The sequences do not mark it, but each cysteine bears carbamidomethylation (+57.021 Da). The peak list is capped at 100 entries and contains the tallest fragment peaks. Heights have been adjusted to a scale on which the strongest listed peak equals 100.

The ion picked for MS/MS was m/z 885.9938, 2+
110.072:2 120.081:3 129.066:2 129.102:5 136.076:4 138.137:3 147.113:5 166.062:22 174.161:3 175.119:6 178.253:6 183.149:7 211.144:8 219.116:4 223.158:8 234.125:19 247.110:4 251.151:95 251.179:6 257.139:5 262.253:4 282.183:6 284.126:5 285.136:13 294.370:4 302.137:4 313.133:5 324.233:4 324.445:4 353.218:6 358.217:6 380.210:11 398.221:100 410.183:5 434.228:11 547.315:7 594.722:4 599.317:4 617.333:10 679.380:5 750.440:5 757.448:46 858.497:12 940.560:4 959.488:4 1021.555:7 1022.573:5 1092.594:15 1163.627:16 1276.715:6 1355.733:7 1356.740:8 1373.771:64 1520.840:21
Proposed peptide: IHFPLAAYTPLISAEK (prob. 0.99)
PTMs: none
Chemical formula: C85H131N19O22
Theoretical neutral mass: 1769.9716 Da
Mass error: +0.8 ppm
Backbone bonds with an ion: 11 of 15
Protein match: Tubulin alpha-2 chain (tba-2, P34690)
Position in protein: 263-278
Organism: Caenorhabditis elegans
Residues whose order the peaks leave open: I1-H2, P10-L11, S13-E15
Peak annotations:
110.072 → immonium H
120.081 → immonium F
129.102 → y1-18
136.076 → immonium Y
147.113 → y1
183.149 → internal-PL-28
211.144 → internal-PL
223.158 → a2
251.151 → b2
257.139 → internal-HF-28
282.183 → internal-PLA
285.136 → internal-HF
353.218 → internal-PLAA
380.210 → b3-18
398.221 → b3
434.228 → y4
547.315 → y5
617.333 → internal-PLAAYT
750.440 → b7
757.448 → y7
858.497 → y8
1021.555 → y9
1092.594 → y10
1163.627 → y11
1276.715 → y12
1356.740 → y13-17
1373.771 → y13
1520.840 → y14

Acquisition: In terms of species, the sample is from Caenorhabditis elegans. Experimental condition: material: whole body; genotype: wild type; treatment: Escherichia coli OP50 (control); time: 12 h post L4 (young adult); medium: peptone-free medium plates. For digestion, trypsin was used. The spectra come from Orbitrap Fusion Lumos, and fragmentation was by HCD.